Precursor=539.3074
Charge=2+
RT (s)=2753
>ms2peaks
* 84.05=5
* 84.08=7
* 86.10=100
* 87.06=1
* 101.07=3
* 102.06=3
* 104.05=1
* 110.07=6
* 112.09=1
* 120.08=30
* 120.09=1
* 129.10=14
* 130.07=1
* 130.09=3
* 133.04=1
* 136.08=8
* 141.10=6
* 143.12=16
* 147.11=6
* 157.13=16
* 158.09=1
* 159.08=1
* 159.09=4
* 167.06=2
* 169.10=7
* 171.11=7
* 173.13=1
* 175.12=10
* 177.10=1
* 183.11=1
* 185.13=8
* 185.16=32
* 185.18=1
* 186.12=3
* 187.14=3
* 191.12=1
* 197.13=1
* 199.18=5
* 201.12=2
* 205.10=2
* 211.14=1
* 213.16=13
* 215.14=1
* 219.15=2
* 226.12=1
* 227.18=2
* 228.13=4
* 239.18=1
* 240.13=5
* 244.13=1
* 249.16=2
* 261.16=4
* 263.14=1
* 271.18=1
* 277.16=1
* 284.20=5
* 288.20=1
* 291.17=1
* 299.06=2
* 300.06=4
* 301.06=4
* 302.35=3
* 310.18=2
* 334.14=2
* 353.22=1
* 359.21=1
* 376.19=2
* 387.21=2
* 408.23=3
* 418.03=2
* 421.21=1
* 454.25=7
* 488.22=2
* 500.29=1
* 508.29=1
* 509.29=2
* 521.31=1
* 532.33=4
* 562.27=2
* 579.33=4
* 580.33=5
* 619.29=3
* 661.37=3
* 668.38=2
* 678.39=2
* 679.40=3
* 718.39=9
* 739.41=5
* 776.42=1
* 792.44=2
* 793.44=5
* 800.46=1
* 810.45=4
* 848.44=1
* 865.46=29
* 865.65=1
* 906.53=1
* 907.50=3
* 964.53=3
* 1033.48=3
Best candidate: IVFGEMILR (probable)
Modified residues: none | Chemical formula: C50H84N12O12S | Calculated monoisotopic mass: 1076.6052 Da | Precursor error: -4.6 ppm | Intensity explained: 51% | Organism: Giardia duodenalis | Observed mass: 1076.600 Da | Stretches of unproven order: M6-I7
Marked peaks: 84.05: imm(E-H2O) | 86.10: imm(L/I) | 102.06: imm(E) | 104.05: imm(M) | 112.09: imm(R-NH3) | 120.08: imm(F) | 158.09: y1-NH3 | 175.12: y1 | 177.10: internal FG-CO | 185.16: a2 | 199.18: internal IL-CO | 205.10: internal FG | 213.16: b2 | 227.18: internal IL | 271.18: y2-NH3 | 288.20: y2 | 334.14: internal FGE | 532.33: y4 | 661.37: y5 | 718.39: y6 | 848.44: y7-NH3 | 865.46: y7 | 964.53: y8
Likely interfering peptide: GIPAAFLFNK/2 at m/z 539.31, with 147.11: y1 | 171.11: b2 | 261.16: y2 | 408.23: y3 | 521.31: y4 | 668.38: y5 | 739.41: y6 | 810.45: y7 | 907.50: y8

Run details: This one is from Giardia duodenalis assemblage B. Experimental condition: strain: WBC6; material: trophozoites; genotype: wild type (untransfected); medium: modified TYI-S-33. Digestion enzyme: trypsin. Precursors were fragmented using HCD; instrument: Q Exactive HF.